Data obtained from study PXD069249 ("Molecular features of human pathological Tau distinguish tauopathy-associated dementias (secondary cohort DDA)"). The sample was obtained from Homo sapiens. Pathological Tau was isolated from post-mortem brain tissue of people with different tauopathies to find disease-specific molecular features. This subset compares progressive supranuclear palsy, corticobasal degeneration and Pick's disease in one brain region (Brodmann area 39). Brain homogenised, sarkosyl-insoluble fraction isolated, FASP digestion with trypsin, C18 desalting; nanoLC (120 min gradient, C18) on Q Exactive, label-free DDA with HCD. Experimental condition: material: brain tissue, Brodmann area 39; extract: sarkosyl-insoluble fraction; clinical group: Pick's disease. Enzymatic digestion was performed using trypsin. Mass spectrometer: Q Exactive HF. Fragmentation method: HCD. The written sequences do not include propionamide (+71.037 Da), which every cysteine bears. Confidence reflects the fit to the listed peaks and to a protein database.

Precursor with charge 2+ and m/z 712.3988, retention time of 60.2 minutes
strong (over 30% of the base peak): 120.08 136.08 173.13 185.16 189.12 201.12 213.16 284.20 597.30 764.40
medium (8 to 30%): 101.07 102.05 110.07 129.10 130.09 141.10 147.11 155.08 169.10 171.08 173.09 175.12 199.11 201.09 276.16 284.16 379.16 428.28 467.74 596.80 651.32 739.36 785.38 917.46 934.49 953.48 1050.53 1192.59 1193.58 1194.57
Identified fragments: -
Shortlist: no confident match
Neutral mass: 1422.783 Da